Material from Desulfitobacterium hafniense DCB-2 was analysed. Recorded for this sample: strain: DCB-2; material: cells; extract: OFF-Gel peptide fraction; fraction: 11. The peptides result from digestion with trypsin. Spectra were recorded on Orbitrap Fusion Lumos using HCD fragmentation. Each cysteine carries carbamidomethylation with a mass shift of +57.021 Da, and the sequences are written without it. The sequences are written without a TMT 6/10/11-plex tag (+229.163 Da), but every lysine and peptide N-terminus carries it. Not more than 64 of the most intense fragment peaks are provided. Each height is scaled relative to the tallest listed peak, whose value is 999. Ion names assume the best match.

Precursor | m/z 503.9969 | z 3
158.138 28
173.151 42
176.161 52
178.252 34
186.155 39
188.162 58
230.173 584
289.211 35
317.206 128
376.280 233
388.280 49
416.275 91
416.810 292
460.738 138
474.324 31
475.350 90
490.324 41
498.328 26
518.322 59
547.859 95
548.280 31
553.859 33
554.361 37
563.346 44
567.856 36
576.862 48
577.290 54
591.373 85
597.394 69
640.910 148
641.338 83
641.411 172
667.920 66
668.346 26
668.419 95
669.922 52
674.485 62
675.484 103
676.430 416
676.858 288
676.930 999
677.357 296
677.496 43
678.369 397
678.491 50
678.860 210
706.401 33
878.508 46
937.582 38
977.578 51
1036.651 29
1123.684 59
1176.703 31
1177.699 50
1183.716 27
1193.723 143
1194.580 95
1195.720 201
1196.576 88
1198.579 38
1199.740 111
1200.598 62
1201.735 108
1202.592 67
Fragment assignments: 376.280 -> y1 +K, 475.350 -> y2 +V, 416.810 -> y3(2+) +K, 474.324 -> y4(2+) +D, 547.859 -> y5(2+) +F, 597.394 -> y6(2+) +V, 317.206 -> b1 +S, 416.275 -> b2 +V, 563.346 -> b3 +F, 678.369 -> b4 +D, 518.322 -> b5(2+) +K, 567.856 -> b6(2+) +V, 289.211 -> a1, 388.280 -> a2, 230.173 -> tag ion
Likeliest peptide: SVFDKVK
Match confidence: secure, 99%
Modified residues: only the fixed ones
Molecular formula: C62[13C]12H123N12[15N]3O17
Calculated mass: 1508.9535 Da
Error: +10.2 ppm
Share of listed intensity explained: 30%
Backbone bonds with an ion: 6 of 6
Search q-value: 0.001
Species: Desulfitobacterium hafniense
Residues the ladder does not order: none